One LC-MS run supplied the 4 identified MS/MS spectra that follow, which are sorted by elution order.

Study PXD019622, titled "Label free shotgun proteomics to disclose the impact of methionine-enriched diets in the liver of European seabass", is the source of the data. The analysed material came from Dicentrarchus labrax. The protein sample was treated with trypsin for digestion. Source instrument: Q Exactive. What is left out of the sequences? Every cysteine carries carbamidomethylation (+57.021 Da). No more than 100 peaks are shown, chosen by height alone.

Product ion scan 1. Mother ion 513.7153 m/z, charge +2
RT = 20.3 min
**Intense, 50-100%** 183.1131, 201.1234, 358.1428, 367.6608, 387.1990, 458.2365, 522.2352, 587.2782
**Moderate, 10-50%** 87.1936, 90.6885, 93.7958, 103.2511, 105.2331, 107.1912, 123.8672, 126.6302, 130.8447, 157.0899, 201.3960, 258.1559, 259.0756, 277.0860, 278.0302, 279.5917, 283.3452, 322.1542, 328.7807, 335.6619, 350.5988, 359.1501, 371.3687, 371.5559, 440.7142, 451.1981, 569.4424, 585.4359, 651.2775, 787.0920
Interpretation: EVM[Oxidation]EAEM[Oxidation]R
Match confidence: 0.95
Precursor error: +0.3 ppm | Order not fixed by the main ion series: E1-M3, M7-R8
Peak labels: 201.1234 is a2; 258.1559 is y2-CH4SO; 322.1542 is y2; 358.1428 is b3-H2O; 387.1990 is y3-CH4SO; 451.1981 is y3; 458.2365 is y4-CH4SO; 522.2352 is y4; 587.2782 is y5-CH4SO; 651.2775 is y5

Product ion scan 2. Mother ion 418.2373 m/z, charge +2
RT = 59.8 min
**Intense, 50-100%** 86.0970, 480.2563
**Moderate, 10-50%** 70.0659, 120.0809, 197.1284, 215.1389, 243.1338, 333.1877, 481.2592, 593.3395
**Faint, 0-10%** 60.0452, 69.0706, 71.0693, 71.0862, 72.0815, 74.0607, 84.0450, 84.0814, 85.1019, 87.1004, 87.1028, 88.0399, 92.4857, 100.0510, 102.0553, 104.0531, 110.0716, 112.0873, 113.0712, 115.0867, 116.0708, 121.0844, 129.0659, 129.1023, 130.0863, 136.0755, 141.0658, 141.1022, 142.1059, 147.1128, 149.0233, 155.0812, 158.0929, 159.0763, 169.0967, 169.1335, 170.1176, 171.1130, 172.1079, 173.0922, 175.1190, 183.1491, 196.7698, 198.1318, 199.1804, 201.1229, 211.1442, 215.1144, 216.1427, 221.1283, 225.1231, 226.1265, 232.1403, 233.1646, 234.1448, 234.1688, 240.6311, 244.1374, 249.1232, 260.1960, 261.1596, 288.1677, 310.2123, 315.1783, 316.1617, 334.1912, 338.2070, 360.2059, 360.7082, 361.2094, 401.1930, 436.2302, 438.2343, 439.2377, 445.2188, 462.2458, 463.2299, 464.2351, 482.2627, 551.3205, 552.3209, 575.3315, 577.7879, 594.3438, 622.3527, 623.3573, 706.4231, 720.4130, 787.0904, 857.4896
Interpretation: ELIFTGR
Match confidence: 0.99
Precursor error: +0.1 ppm | Order not fixed by the main ion series: none
Peak labels: 74.0607 is Imm-T; 84.0450 is Imm-E-H2O; 86.0970 is Imm-L/I; 87.1004 is Imm-L/I iso1; 102.0553 is a1; 112.0873 is Imm-R-NH3; 120.0809 is Imm-F; 121.0844 is Imm-F iso1; 141.0658 is int TG-H2O; 158.0929 is y1-NH3; 159.0763 is int TG; 175.1190 is y1; 215.1144 is y2-NH3; 215.1389 is a2; 216.1427 is a2 iso1; 221.1283 is int FT-CO; 225.1231 is b2-H2O; 226.1265 is b2-H2O iso1; 232.1403 is y2; 233.1646 is int IF-CO; 234.1688 is int IF-CO iso1; 240.6311 is y4++; 243.1338 is b2; 244.1374 is b2 iso1; 249.1232 is int FT; 261.1596 is int IF; 288.1677 is y5-H2O++; 315.1783 is y3-H2O; 316.1617 is y3-NH3; 333.1877 is y3; 334.1912 is y3 iso1; 338.2070 is b3-H2O; 462.2458 is y4-H2O; 463.2299 is y4-NH3; 464.2351 is y4-NH3 iso1; 480.2563 is y4; 481.2592 is y4 iso1; 482.2627 is y4 iso2; 575.3315 is y5-H2O; 593.3395 is y5; 594.3438 is y5 iso1; 706.4231 is y6

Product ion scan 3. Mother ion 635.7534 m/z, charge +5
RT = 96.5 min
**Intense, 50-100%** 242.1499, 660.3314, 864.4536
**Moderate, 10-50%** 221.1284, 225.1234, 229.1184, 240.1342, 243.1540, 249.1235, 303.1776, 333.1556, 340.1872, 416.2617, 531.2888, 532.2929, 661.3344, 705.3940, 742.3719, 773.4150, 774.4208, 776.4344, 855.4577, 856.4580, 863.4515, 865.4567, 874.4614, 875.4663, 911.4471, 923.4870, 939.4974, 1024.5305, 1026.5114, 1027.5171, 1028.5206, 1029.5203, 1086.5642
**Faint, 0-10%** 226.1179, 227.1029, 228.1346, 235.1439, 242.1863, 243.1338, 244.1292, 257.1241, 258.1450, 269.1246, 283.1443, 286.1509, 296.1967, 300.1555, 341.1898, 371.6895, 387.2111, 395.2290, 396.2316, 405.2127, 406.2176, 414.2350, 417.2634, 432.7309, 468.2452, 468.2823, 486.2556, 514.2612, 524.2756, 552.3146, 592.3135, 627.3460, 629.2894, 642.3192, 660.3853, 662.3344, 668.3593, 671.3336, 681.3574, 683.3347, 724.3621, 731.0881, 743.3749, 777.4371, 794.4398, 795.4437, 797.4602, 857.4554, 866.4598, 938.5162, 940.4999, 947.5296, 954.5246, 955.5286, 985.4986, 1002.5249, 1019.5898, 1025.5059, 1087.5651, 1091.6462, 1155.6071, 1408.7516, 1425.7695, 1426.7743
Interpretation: IDKEGQALVAEKPELKPVVQQTLEDLQR
Match confidence: 0.99
Precursor error: +0.3 ppm | Order not fixed by the main ion series: I1-D2, K3-E4, G5-Q6, A10-K16, P17-Q20, Q27-R28
Peak labels: 229.1184 is b2; 257.1241 is int GQA; 286.1509 is y2-NH3; 296.1967 is int PVV; 300.1555 is int VAE; 303.1776 is y2; 340.1872 is b3-NH3; 341.1898 is b3-NH3 iso1; 371.6895 is b7++; 387.2111 is y6++; 416.2617 is y3; 417.2634 is y3 iso1; 468.2452 is b4-H2O; 468.2823 is int KPEL; 486.2556 is b4; 514.2612 is y4-NH3; 531.2888 is y4; 532.2929 is y4 iso1; 552.3146 is int PVVQQ; 642.3192 is y5-H2O; 660.3314 is y5; 661.3344 is y5 iso1; 662.3344 is y5 iso2; 671.3336 is b6; 724.3621 is b7-H2O; 742.3719 is b7; 743.3749 is b7 iso1; 773.4150 is y6; 774.4208 is y6 iso1; 794.4398 is precursor++++; 855.4577 is b8; 856.4580 is b8 iso1; 857.4554 is b8 iso2; 874.4614 is y7; 875.4663 is y7 iso1; 938.5162 is y16-NH3++; 954.5246 is b9; 955.5286 is b9 iso1; 985.4986 is y8-NH3; 1002.5249 is y8; 1408.7516 is y12-NH3; 1425.7695 is y12; 1426.7743 is y12 iso1

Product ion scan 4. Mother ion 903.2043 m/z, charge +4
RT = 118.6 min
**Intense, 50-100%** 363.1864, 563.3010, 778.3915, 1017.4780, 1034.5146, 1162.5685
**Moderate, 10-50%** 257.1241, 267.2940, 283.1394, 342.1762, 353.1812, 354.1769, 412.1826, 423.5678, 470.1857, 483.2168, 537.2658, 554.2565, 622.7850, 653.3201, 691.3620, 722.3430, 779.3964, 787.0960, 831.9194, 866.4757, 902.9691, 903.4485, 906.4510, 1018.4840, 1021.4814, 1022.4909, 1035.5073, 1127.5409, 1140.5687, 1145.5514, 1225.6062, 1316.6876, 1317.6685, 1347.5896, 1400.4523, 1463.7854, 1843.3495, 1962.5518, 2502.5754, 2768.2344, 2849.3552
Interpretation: GPQEAAVYTQQIHQLQSNLNNLQQQSQSLSEK
Match confidence: 0.90
Precursor error: +1.7 ppm | Order not fixed by the main ion series: G1-Q3, Y8-L22, S28-L29, S30-K32
Peak labels: 257.1241 is int QQ; 283.1394 is b3; 342.1762 is int NLN; 363.1864 is y3; 412.1826 is b4; 483.2168 is b5; 554.2565 is b6; 563.3010 is y5; 653.3201 is b7; 691.3620 is y6; 778.3915 is y7; 779.3964 is y7 iso1; 906.4510 is y8; 1017.4780 is y9-NH3; 1018.4840 is y9-NH3 iso1; 1034.5146 is y9; 1145.5514 is y10-NH3; 1162.5685 is y10